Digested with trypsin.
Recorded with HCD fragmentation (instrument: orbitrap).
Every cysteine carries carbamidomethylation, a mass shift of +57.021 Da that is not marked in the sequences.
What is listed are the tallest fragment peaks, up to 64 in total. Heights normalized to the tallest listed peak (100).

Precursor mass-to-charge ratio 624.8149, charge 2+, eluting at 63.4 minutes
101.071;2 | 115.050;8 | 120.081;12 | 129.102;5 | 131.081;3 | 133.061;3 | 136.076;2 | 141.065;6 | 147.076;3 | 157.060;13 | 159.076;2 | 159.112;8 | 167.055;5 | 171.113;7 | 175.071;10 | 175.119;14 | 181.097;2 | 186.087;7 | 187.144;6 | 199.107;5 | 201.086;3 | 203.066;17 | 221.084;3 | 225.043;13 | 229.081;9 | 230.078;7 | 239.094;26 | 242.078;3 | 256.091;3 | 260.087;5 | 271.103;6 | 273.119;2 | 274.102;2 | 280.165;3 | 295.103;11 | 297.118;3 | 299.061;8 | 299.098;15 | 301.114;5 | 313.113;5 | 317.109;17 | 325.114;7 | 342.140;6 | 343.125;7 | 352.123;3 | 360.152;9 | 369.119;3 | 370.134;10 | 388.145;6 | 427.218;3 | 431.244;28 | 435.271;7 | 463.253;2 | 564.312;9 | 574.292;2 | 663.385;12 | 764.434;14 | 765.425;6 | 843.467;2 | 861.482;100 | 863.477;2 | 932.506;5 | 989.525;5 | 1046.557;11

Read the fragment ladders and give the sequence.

The 2+ precursor at m/z 624.8149 corresponds to a neutral mass of 1247.615 Da.

y ions read from the C-terminal end; the starting point is water plus a proton (19.018):
y1 175.119: +156.101 = R
y3 435.271: +260.152 = perhaps F + L/I (order unknown)
y4 564.312: +129.041 = E
y5 663.385: +99.073 = V
y6 764.434: +101.049 = T
y7 861.482: +97.048 = P
y 1046.557: +185.075 = perhaps A + N, or G + Q (order unknown)
Spacing between the final y ion and MH+: 202.07 = perhaps A + M, or D + S (order unknown)

b ions read from the N-terminal end; the starting point is a proton (1.007):
b2 203.066: +202.059 = perhaps A + M, or D + S (order unknown)
b3 260.087: +57.021 = G
b4 317.109: +57.022 = G
b5 388.145: +71.036 = A

Together the steps give <gap 202.059>GGAPTVE<gap 260.152>R, with each open stretch written as its mass.

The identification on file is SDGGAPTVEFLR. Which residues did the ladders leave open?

SD weighs 202.059, for the gap of 202.059.
FL weighs 260.152, for the gap of 260.152.
Peptide mass: 1247.615 Da (calculated).

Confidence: firm
Peak labels:
115.050	int. GG
120.081	Imm-F
171.113	int. PT-CO
175.071	a2
175.119	y1
181.097	int. PT-H2O
186.087	int. GGA
199.107	int. PT
203.066	b2
230.078	int. DGG
242.078	b3-H2O
260.087	b3
299.098	b4-H2O
301.114	int. DGGA
317.109	b4
360.152	a5
370.134	b5-H2O
388.145	b5
427.218	int. PTVE
431.244	y7++
435.271	y3
564.312	y4
663.385	y5
764.434	y6
843.467	y7-H2O
861.482	y7
1046.557	y10